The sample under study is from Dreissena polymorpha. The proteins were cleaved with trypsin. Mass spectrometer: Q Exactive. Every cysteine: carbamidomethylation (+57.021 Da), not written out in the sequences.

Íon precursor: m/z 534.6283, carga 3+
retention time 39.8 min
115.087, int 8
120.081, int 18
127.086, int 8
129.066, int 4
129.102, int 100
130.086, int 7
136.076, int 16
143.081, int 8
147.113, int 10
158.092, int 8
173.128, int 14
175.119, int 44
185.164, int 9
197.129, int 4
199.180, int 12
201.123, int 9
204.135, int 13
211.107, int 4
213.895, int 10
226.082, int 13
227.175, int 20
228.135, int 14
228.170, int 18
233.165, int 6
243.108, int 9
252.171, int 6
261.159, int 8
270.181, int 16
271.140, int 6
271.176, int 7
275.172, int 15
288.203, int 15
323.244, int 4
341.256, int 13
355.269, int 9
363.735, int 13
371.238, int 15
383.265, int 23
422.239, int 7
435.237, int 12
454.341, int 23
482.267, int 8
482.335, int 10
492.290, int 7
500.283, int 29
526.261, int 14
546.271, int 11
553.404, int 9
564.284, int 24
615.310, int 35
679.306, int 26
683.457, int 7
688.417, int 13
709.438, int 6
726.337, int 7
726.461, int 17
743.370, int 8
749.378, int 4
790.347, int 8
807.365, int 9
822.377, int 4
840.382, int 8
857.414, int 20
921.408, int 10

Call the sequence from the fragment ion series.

Since the precursor at m/z 534.6283 has charge 3+, its neutral mass is 1600.863 Da.

The y series goes from the C-terminus, and its starting value is water plus a proton (19.018):
y1 175.119: +156.101 = R
y2 288.203: +113.084 = L/I
y3 435.237: +147.034 = M(+15.99)
y4 564.284: +129.047 = E
y5 679.306: +115.022 = D
y6 807.365: +128.059 = Q
y7 921.408: +114.043 = N
From the final y ion to the full peptide (MH+): 680.46 = an unread stretch

b-ion ladder, read starting at the N-terminus, from a single proton (1.007):
b2 228.170: +227.163 = a gap that could be K + V
b3 341.256: +113.086 = L/I
b4 454.341: +113.085 = L/I
b5 553.404: +99.063 = V

b 553.404 plus y 921.408 differs from the neutral mass plus two protons by 128.07 = Q

These singly charged ions give only part of the sequence: [227.163 Da]LLVQNQDEM[Oxidation]LR. L is written for L/I.

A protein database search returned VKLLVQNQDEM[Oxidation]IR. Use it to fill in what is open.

VK accounts for the 227.163 gap (calc. 227.163).
Calculated mass 1600.861 Da; observed 1600.863 Da.

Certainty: near certain
Labelled peaks:
ion	m/z
y1-NH3	158.092
y1	175.119
b2	228.170
y2-NH3	271.176
y2	288.203
b3-H2O	323.244
b3	341.256
int(KLL)	355.269
y3-CH4SO	371.238
y3	435.237
b4	454.341
y4-CH4SO	500.283
y4-H2O	546.271
b5	553.404
y4	564.284
y5-CH4SO	615.310
y5	679.306
y6-CH4SO	743.370
y6-NH3	790.347
y6	807.365
y7-CH4SO	857.414
y7	921.408